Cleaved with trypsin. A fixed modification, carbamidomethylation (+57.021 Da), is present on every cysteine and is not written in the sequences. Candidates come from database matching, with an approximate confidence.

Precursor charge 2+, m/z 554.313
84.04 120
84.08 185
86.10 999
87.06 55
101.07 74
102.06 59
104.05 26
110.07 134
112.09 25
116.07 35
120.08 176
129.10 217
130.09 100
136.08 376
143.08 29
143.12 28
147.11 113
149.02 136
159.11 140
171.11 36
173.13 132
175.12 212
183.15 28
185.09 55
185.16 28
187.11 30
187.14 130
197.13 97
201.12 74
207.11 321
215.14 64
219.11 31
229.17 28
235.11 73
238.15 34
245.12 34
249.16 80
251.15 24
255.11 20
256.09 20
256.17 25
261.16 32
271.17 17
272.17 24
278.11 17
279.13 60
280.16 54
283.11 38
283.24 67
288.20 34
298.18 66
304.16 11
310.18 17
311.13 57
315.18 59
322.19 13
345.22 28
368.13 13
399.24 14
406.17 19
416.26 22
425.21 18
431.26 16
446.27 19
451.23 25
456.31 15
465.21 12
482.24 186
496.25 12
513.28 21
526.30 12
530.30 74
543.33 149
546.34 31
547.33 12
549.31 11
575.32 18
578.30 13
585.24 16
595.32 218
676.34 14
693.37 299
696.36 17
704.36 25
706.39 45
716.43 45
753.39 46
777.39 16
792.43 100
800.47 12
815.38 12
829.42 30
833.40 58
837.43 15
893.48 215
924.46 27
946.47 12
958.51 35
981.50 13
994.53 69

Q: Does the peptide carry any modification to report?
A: No reportable modification.

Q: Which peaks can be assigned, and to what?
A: 86.10 (imm L/I); 136.08 (imm Y); 693.37 (y5); 893.48 (y7); 175.12 (y1); 187.14 (a2); 84.04 (imm Q-NH3); 792.43 (y6); 197.13 (b2-H2O); 530.30 (y4); 101.07 (imm Q); 994.53 (y8); 298.18 (b3-H2O); 215.14 (b2); 87.06 (imm N); 288.20 (y2); 112.09 (imm R-NH3); 416.26 (y3); 513.28 (y4-NH3); 406.17 (int(YNQ)); 271.17 (y2-NH3); 676.34 (y5-NH3); 399.24 (y3-NH3)

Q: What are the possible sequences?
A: ITTVYNQIR [confident, 99%]